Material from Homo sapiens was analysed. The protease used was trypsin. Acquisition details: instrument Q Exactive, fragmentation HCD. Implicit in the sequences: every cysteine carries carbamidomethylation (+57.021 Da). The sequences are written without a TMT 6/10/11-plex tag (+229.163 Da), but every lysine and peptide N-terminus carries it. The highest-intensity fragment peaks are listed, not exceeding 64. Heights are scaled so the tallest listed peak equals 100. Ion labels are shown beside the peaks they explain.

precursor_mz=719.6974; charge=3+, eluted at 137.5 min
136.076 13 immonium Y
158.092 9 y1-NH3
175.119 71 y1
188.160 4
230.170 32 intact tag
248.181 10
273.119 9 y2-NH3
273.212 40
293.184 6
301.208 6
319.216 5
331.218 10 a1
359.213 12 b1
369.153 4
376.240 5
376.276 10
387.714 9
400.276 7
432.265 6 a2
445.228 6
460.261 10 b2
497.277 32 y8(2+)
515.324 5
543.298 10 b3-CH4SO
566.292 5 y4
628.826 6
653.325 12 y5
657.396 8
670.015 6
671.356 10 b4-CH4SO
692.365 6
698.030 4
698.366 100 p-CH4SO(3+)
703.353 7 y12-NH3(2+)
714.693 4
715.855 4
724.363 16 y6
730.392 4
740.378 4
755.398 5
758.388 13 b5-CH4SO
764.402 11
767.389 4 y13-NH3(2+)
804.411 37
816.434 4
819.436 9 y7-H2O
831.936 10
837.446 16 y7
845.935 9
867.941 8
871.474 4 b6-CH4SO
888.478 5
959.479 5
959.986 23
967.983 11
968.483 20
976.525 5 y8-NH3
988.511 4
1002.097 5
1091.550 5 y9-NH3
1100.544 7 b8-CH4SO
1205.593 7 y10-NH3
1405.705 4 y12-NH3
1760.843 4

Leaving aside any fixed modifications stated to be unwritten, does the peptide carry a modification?
Yes, report oxidation on M3.

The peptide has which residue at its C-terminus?
R (arginine).

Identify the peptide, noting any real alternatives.
1. ETM[+15.9949]QSLNDRLASYLDR	very high

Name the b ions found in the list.
b1 and b2.

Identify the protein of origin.
Keratin, type I cytoskeletal 18 (KRT18, P05783), residues 82 to 97.

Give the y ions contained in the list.
y1, y4, y5, y6, y7 and y8.